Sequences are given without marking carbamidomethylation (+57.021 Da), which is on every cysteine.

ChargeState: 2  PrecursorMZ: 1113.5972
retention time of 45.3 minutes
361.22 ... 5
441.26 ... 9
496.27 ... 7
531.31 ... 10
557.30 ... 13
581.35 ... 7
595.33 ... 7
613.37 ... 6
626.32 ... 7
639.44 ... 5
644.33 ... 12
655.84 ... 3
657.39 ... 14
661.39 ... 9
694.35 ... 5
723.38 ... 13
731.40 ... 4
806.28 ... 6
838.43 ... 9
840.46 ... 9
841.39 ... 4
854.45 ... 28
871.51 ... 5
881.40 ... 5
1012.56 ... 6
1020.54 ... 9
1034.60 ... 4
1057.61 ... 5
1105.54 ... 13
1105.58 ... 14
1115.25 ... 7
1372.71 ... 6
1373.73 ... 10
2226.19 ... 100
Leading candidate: VSQEISPLPAM[Oxidation]WTLPSIAAAK (strong, 90%)
Mods: oxidation on M11
Formula: C101H164N24O30S
Explained intensity: 56%
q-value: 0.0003
Source protein: Carboxypeptidase S1 (CCNA_03531, A0A0H3CDB9)
Neutral mass: 2225.180 Da
Ions assigned: [(2226.19, "precursor"), (854.45, "b8"), (1105.58, "b11-64"), (657.39, "y7"), (723.38, "b7-18"), (644.33, "b6"), (1020.54, "y19^2+"), (626.32, "b6-18"), (1372.71, "y13"), (871.51, "y9"), (1057.61, "y10")]

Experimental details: Origin (species): Caulobacter vibrioides NA1000. Conditions of this sample: strain: NA1000; material: whole cells. Protease: trypsin. Instrument used: timsTOF Pro.